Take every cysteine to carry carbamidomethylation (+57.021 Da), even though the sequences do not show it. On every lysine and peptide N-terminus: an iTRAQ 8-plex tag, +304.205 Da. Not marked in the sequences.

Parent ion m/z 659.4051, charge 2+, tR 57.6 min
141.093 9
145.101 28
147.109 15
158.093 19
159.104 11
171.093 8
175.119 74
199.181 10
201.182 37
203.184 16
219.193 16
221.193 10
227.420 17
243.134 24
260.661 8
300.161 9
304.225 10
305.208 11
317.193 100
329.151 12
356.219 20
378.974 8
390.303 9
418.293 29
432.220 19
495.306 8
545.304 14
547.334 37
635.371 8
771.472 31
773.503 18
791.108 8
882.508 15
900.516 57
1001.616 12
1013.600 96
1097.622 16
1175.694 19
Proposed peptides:
#1 IELLIDAAR | 0.99
Modified residues: only the fixed ones; Formula: C52[13C]7H104N15[15N]O17; Calculated mass: 1316.7971 Da; Bond coverage: 6 of 8; Source protein: Interferon regulatory factor 2 binding protein 1 (IRF2BP1, A0A452DNG5); Position in protein: 45-53; Species: Capra hircus; Observed mass: 1316.796 Da; Residues the ladder does not order: none
Peak identities:
158.093,y1-NH3+
175.119,y1+
243.134,int EL
317.193,y3+
356.219,int ELL
390.303,a1+
418.293,b1+
432.220,y4+
545.304,y5+
547.334,b2+
771.472,y7+
773.503,b4+
882.508,y8-H2O+
900.516,y8+
1001.616,b6+

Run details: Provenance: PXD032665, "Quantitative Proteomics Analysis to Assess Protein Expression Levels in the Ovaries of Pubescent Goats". Sampled organism(s): Capra hircus. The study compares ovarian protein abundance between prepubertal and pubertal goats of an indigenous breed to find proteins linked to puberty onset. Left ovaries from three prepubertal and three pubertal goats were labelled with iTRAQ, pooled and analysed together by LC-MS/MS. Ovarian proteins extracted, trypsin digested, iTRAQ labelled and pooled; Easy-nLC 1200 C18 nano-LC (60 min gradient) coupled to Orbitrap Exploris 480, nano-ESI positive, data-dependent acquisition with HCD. Experimental condition: strain: Anhui white goat; material: ovary; itraq mix: prepubertal and pubertal ovaries. Proteins were cut into peptides with trypsin.